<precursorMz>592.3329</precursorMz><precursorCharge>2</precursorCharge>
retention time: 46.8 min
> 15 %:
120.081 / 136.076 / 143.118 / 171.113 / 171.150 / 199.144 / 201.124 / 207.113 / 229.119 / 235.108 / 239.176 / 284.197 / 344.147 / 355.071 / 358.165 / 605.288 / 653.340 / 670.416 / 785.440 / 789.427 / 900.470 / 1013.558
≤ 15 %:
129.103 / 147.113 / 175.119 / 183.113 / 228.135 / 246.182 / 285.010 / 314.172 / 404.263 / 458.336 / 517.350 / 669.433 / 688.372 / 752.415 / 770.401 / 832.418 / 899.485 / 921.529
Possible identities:
  GLLDDPN[Deamidated]LVVK (prob. 99%)
Modifications: deamidation on N7
Calculated mass: 1182.6496 Da
Precursor mass error: +1.4 ppm
Source protein: Phosphatidate phosphatase LPIN3 (LPIN3, Q9BQK8)
Protein positions: 472-482
Organism: Homo sapiens
Residues whose order the peaks leave open: G1-L2, P6-N7, L8-V9
Fragment annotation: 129.10 is y1-H2O, 143.12 is a2, 147.11 is y1, 171.11 is b2, 246.18 is y2, 284.20 is b3, 344.15 is LDD internal, 458.34 is y4, 670.42 is y6, 785.44 is y7, 900.47 is y8, 1013.56 is y9

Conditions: The sample derives from Homo sapiens. How were the ions fragmented? By HCD.